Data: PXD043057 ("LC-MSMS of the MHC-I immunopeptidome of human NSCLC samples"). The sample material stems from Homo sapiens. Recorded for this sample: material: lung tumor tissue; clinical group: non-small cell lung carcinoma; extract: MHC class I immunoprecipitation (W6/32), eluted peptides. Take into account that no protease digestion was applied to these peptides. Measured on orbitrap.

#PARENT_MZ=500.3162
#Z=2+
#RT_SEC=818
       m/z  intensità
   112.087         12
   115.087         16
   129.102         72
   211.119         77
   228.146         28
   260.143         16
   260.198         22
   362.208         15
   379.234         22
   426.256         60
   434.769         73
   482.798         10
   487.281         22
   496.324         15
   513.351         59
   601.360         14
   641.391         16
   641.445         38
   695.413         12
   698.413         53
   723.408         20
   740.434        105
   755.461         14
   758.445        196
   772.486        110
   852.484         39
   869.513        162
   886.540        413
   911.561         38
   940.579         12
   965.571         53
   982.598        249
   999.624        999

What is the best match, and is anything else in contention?
ARMKPRKI
Certainty: 0.99

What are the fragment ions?
ion	m/z
imm(R-NH3)	112.09
b2-NH3	211.12
b2	228.15
y2	260.20
b6-NH3²⁺	362.21
b7-NH3²⁺	426.26
b7²⁺	434.77
b4	487.28
y4-NH3	496.32
y4	513.35
y5	641.45
b6-NH3	723.41
b6	740.43
y6-NH3	755.46
y6	772.49
y7-NH3	911.56
p	999.62

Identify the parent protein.
Transcriptional repressor protein YY1 (YY1, P25490), residues 280 to 287.